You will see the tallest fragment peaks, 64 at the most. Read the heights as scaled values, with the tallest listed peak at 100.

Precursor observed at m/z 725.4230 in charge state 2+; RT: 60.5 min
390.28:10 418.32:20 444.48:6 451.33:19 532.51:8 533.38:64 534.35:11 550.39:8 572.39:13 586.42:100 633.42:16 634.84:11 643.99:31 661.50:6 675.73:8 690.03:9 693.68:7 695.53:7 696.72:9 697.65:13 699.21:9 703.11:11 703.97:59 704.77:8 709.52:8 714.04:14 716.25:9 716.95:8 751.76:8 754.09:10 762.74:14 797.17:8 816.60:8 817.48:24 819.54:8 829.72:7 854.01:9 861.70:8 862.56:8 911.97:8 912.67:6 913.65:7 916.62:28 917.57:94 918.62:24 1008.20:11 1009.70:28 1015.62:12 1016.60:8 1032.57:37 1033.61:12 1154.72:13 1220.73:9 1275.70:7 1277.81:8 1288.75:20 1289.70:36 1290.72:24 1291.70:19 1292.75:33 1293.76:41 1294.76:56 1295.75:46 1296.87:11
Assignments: a1 (390.28), b1 (418.32), b2 (533.38), y4 (534.35), b3-H2O (572.39), b8^2+ (586.42), y5 (633.42), b5 (817.48), b6 (916.62), y8 (917.57), y8 13C (918.62), b7 (1015.62), b7 13C (1016.60), y9 (1032.57), y9 13C (1033.61), b8-NH3 (1154.72)
Interpretation: (+304.21)-IDGNLVVRPY
Reliability: secure
Also possible: nothing close
Elemental formula: C60[13C]7H109N15[15N]2O18
Calculated mass: 1448.8312 Da
Explained intensity: 40%
Source protein: NADH-cytochrome b5 reductase 3 (CYB5R3, P00387)
Location: 85-94
Neutral mass: 1448.831 Da
Order taken from the database: G3-L5, P9-Y10

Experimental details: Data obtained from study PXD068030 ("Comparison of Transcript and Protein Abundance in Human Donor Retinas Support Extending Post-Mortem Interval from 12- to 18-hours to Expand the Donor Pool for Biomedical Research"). The sample was sourced from Homo sapiens. Conditions of this sample: material: retina (macular punch inferior to fovea); mixed in multiplex: post-mortem interval 12 h and 18 h, 7 donors; fraction: high pH fraction 27% acetonitrile. The digest was prepared with trypsin. These are CID spectra acquired on Orbitrap Eclipse. The fragment scans are low resolution (about ±0.5 m/z).